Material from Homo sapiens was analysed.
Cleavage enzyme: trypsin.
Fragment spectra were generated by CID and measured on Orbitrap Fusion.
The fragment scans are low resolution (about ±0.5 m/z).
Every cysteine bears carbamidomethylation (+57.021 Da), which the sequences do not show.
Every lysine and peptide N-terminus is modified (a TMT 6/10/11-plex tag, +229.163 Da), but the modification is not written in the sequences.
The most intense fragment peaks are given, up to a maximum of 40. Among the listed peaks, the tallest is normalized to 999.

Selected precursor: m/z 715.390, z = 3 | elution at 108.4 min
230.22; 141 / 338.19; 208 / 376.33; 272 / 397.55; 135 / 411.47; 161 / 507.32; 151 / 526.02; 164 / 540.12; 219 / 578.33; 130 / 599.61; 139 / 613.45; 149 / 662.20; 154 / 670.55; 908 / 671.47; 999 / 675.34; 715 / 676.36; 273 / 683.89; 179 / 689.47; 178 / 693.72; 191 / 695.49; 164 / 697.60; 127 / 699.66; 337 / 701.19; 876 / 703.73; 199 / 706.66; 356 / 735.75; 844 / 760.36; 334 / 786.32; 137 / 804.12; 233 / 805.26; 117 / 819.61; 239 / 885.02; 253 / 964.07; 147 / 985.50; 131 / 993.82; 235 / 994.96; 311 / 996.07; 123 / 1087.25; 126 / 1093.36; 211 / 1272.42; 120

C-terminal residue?
K, lysine.

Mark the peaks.
- 376.33: y1 +K
- 507.32: y2 +M
- 578.33: y3 +A
- 675.34: y4 +P
- 411.47: b3++ +KSF
- 540.12: b5++ +PC
- 613.45: b6++ +F
- 670.55: b7++ +D
- 819.61: b10++ +EPA
- 885.02: b11++ +M
- 786.32: y5-H2O
- 338.19: y4++ or b2++
- 735.75: y10++ or b8++
- 676.36: y4 isotope

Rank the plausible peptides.
1. KSFPCFDEPAMK (very high)

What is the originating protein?
Aminopeptidase N (ANPEP, P15144), residues 219 to 230.

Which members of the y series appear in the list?
y1, y2, y3 and y4.